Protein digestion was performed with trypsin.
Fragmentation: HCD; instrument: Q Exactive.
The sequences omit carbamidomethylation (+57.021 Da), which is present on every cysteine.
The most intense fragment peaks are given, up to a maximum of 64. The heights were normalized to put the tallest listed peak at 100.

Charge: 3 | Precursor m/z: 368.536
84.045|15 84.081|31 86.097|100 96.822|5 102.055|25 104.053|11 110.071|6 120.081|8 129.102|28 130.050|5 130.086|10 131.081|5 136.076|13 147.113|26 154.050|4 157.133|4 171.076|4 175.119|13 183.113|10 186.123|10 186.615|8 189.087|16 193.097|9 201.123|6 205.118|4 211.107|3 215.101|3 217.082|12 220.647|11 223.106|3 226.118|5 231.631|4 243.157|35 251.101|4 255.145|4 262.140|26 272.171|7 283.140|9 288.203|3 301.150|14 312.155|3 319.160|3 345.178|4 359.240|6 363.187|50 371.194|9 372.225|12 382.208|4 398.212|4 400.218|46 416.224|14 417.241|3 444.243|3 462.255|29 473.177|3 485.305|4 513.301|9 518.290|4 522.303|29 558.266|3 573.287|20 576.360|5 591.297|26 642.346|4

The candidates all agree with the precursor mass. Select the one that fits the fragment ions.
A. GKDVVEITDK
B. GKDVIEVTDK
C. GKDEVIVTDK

The peptide is GKDVIEVTDK (B).

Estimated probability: 0.99
Peak assignments:
84.045 immonium E-H2O
84.081 immonium K-NH3
86.097 immonium L/I
102.055 immonium E
129.102 y1-H2O
130.086 y1-NH3
147.113 y1
183.113 VT-H2O internal
186.123 b2
189.087 TD-CO internal
201.123 VT internal
215.101 DV internal
217.082 TD internal
231.631 y4 2+
262.140 y2
283.140 b3-H2O
301.150 b3
345.178 y3-H2O
363.187 y3
372.225 a4
382.208 b4-H2O
400.218 b4
444.243 y4-H2O
462.255 y4
485.305 a5
513.301 b5
573.287 y5-H2O
591.297 y5
642.346 b6